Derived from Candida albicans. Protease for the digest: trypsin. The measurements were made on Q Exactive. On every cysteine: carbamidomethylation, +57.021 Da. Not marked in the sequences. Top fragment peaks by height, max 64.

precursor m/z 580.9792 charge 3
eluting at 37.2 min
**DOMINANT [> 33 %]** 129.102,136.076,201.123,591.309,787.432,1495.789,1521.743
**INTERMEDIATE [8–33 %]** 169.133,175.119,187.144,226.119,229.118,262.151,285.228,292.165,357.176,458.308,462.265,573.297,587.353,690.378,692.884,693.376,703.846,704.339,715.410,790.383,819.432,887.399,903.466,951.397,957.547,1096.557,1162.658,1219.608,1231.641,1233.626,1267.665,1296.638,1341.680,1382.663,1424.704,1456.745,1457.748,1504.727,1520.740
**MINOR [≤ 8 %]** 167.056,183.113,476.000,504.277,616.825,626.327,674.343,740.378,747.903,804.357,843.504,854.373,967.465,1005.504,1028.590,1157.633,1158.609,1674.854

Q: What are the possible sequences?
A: DIQVQEANKQELLGR, secure, 99%

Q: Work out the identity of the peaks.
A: 175.119 = y1 | 201.123 = a2 | 229.118 = b2 | 357.176 = b3 | 458.308 = y4 | 587.353 = y5 | 692.884 = y12^2 | 715.410 = y6 | 747.903 = y13-18^2 | 843.504 = y7 | 957.547 = y8 | 1028.590 = y9 | 1157.633 = y10 | 1267.665 = y11-18 | 1495.789 = y13-17
Probably co-isolated: YKYGYEM(ox)PVESLSR [z=3] - 262.151 = y2 | 292.165 = b2 | 462.265 = y4 | 591.309 = y5 | 690.378 = y6 | 787.432 = y7 | 804.357 = b6 | 951.397 = b7